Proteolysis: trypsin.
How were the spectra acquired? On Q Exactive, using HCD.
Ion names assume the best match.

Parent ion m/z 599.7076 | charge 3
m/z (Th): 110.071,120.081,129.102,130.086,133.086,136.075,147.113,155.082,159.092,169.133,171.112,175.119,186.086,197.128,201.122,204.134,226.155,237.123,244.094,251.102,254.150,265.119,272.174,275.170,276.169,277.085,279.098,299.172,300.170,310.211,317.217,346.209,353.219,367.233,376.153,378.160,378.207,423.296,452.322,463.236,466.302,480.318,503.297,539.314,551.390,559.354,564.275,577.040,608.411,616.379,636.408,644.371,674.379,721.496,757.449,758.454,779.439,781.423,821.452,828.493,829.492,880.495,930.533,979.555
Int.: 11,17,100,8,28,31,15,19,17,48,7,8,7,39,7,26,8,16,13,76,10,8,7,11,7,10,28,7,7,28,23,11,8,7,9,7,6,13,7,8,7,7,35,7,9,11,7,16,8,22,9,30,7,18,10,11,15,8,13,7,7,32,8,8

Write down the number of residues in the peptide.
A total of 16 residues.

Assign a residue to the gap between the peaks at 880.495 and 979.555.
The distance between the peaks is 99.060, which fits the residue mass of valine (V), 99.068.

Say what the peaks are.
y1 +K = 147.113; y2 +G = 204.134; y3 +L = 317.217; y4 +W = 503.297; y5 +L = 616.379; y6 +Y = 779.439; y7 +T = 880.495; y8 +V = 979.555; b5 = 551.390; b7 +LG = 721.496; y1-H2O = 129.102; y1-NH3 = 130.086; int. GPV = 254.150; int. PVL = 310.211; int. LGPV = 367.233; int. PVLL = 423.296; int. PVLLG = 480.318; immonium Y = 136.075; immonium W = 159.092

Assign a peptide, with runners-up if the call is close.
IKPVLLGPVTYLWLGK 98%

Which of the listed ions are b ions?
b5 and b7.

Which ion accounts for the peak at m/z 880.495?
Identity of m/z 880.495: y7 - the last 7 residues (TYLWLGK), charge 1+.

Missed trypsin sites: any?
No missed cleavages.

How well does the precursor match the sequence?
That is an error of +2.5 ppm, since the calculated m/z is 599.7061.